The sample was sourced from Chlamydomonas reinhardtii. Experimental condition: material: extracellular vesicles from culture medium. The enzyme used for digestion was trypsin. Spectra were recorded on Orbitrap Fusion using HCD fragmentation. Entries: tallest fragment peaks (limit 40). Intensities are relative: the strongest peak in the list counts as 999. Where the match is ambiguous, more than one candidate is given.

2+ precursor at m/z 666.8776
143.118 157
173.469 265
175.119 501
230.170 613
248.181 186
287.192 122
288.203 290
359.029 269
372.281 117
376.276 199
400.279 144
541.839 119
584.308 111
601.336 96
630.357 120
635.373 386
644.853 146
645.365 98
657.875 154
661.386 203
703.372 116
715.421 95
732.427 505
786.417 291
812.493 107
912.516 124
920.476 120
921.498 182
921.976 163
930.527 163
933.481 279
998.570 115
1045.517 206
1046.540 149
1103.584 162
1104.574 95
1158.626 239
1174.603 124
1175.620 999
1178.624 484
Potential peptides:
#1 [TMT6plex]-GLFGGAPTVER	0.99
Mass error: +0.5 ppm
Share of listed intensity explained: 41%
Bond coverage: 7 of 10
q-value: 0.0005
From protein: Uncharacterized protein (CHLRE_02g087600v5, A0A2K3E133)
Organism: Chlamydomonas reinhardtii
Neutral mass: 1331.741 Da
Explained peaks: 175.119 y1; 230.170 whole tag; 287.192 b1; 372.281 a2; 400.279 b2; 584.308 y5-NH3; 601.336 y5; 657.875 prec-H2O^2; 661.386 b5; 732.427 b6; 786.417 y8; 912.516 b8-H2O; 930.527 b8; 933.481 y9; 1158.626 b10